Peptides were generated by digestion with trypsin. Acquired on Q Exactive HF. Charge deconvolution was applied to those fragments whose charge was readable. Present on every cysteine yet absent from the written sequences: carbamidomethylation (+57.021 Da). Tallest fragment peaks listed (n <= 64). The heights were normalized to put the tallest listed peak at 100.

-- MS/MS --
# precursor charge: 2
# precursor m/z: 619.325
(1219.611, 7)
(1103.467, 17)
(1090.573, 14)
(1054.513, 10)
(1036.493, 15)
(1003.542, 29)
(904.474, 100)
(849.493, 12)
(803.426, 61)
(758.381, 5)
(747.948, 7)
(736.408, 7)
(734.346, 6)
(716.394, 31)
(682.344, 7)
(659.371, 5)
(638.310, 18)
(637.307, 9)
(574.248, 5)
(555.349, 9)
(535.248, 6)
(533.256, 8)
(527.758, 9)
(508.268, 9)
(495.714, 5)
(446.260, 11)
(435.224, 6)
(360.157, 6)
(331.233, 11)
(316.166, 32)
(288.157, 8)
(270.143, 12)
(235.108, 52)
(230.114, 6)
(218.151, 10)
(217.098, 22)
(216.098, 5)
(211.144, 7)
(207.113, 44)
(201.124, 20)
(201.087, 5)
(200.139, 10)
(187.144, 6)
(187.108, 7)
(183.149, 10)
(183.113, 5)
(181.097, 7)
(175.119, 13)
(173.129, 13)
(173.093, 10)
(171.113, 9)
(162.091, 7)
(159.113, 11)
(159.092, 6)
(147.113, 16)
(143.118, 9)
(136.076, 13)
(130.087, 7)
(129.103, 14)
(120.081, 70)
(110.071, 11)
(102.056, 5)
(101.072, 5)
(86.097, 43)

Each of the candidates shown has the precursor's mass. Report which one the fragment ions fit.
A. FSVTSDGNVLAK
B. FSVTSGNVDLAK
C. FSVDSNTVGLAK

Candidate B, FSVTSGNVDLAK.

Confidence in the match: 0.99
Peak labels: 904.474 = y9, 120.081 = imm F, 803.426 = y8, 235.108 = b2, 207.113 = a2, 86.097 = imm L/I, 316.166 = b3-H2O, 716.394 = y7, 1003.542 = y10, 217.098 = b2-H2O, 201.124 = y2-NH3, 147.113 = y1, 129.103 = y1-H2O, 1090.573 = y11, 270.143 = internal SVT-H2O, 331.233 = y3, 446.260 = y4, 159.113 = internal SV-CO, 200.139 = y2-H2O, 218.151 = y2, 288.157 = internal SVT, 187.108 = internal SV, 130.087 = y1-NH3, 435.224 = b4, 659.371 = y6